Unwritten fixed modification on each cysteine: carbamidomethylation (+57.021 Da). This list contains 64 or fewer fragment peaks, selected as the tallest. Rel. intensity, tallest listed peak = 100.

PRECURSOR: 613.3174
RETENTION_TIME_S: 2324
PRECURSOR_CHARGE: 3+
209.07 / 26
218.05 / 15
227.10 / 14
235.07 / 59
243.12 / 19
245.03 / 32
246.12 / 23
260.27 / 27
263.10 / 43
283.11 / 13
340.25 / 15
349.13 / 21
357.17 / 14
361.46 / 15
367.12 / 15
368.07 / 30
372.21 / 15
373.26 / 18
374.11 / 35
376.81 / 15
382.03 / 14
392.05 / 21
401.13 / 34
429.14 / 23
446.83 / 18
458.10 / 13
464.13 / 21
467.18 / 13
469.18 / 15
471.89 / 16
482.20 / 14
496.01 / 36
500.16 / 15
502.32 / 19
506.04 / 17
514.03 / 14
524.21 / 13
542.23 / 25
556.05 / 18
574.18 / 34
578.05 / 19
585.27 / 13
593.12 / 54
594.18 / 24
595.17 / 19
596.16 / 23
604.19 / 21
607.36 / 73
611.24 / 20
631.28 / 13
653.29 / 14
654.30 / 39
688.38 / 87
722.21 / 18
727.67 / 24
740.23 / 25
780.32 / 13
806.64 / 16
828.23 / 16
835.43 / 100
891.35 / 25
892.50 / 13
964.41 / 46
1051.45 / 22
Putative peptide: Q[Deamidated]PASFCGVVGLKPTYGR
Certainty: 0.50
Alternative assignments: another sequence or form - 0.50
Explained peaks:
m/z 227.10: b2
m/z 367.12: b4-H2O
m/z 496.01: y4
m/z 574.18: y11 2+
m/z 593.12: y5
m/z 594.18: y5 isotope
m/z 607.36: prec-H2O 3+
m/z 654.30: y12 2+
m/z 722.21: b14 2+
m/z 806.64: y15 2+
m/z 891.35: y8
m/z 892.50: y8 isotope

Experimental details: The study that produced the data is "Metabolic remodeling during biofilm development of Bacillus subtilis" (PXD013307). Biological source: Bacillus subtilis subsp. subtilis NCIB 3610 = ATCC 6051 = DSM 10. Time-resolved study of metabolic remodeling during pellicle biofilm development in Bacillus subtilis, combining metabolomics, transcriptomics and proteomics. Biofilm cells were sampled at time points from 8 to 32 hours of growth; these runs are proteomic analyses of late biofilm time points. Sample details: strain: NCIB 3610; material: pellicle biofilm cells; time: 32 h. Proteins were proteolysed with trypsin. Spectra were acquired by HCD fragmentation. MS2 resolution: low (0.5 m/z tolerance).